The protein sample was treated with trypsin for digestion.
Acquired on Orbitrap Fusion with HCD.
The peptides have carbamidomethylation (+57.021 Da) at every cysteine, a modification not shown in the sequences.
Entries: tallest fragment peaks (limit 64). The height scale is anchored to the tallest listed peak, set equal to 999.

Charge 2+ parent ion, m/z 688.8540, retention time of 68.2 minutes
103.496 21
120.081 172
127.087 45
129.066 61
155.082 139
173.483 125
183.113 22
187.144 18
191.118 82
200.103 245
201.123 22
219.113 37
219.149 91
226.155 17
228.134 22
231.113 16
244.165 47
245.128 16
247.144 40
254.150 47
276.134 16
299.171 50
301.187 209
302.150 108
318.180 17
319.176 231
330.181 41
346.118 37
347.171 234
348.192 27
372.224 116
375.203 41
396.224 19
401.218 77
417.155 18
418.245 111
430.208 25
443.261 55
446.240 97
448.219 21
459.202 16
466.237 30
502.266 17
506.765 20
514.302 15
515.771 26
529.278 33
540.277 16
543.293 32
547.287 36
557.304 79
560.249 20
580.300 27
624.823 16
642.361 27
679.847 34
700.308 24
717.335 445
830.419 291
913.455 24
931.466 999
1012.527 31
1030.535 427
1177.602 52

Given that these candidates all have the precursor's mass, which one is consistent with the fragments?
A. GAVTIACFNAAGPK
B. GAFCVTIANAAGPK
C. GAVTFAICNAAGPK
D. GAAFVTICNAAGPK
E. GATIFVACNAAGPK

It's D: GAAFVTICNAAGPK. Tally of matched b and y ions: 8 for A, 8 for B, 11 for C, 18 for D and 8 for E.

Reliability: 0.99
Interpreted peaks: 120.081 -> immonium F, 127.087 -> internal GP-CO, 129.066 -> b2, 155.082 -> internal GP, 183.113 -> internal VT-H2O, 191.118 -> internal AF-CO, 200.103 -> b3, 201.123 -> internal VT, 219.113 -> internal AF, 219.149 -> internal FV-CO, 226.155 -> y2-H2O, 244.165 -> y2, 247.144 -> internal FV, 301.187 -> y3, 318.180 -> internal AFV, 319.176 -> a4, 330.181 -> internal FVT-H2O, 346.118 -> internal CNA, 347.171 -> b4, 348.192 -> internal FVT, 372.224 -> y4, 417.155 -> internal CNAA, 418.245 -> a5, 443.261 -> y5, 446.240 -> b5, 459.202 -> internal ICNA, 466.237 -> y9++, 506.765 -> y10-H2O++, 515.771 -> y10++, 529.278 -> b6-H2O, 540.277 -> y6-NH3, 547.287 -> b6, 557.304 -> y6, 580.300 -> y11-H2O++, 624.823 -> y12++, 642.361 -> b7-H2O, 679.847 -> precursor-H2O++, 700.308 -> y7-NH3, 717.335 -> y7, 830.419 -> y8, 913.455 -> y9-H2O, 931.466 -> y9, 1012.527 -> y10-H2O, 1030.535 -> y10, 1177.602 -> y11